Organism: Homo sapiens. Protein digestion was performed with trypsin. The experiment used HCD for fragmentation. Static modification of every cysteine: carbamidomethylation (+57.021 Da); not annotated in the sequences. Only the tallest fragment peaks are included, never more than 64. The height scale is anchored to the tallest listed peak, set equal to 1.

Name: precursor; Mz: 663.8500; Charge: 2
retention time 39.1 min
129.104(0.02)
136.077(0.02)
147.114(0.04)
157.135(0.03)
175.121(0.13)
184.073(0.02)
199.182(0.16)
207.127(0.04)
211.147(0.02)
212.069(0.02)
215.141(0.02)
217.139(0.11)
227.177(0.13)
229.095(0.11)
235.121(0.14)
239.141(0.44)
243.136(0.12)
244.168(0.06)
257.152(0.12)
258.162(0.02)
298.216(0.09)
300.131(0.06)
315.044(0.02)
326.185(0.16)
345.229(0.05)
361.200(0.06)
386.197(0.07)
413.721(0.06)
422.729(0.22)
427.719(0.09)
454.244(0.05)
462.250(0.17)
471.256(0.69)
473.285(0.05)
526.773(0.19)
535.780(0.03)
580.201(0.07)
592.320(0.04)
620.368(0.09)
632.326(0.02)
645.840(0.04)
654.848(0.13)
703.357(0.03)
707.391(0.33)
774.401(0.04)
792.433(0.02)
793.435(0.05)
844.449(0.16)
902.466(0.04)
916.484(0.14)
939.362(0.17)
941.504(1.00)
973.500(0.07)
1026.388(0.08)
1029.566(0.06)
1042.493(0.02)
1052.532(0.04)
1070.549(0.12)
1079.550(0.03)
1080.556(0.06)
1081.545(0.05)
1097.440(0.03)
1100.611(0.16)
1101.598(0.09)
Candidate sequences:
- (ac)-TIEPHSFQGLR, 99%
Modifications: acetylation on the N-terminus
Precursor error: +9.5 ppm
Protein match: Leucine-rich repeat and immunoglobulin-like domain-containing nogo receptor-interacting protein 2 (LINGO2, Q7L985)
Residues: 311-321
Measured neutral mass: 1325.685 Da
Order not shown by the fragments: S6-F7, G9-L10
Assigned peaks: 175.12: y1, 207.13: int PH-CO, 215.14: int IE-CO, 235.12: int PH, 239.14: b2-H2O, 243.14: int IE, 257.15: b2, 345.23: y3, 386.20: b3, 413.72: y7-H2O^2, 422.73: y7^2, 462.25: y8-H2O^2, 471.26: y8^2, 473.29: y4, 526.77: y9-H2O^2, 535.78: y9^2, 592.32: y10^2, 654.85: precursor-H2O^2, 707.39: y6, 844.45: y7, 941.50: y8, 1052.53: y9-H2O, 1070.55: y9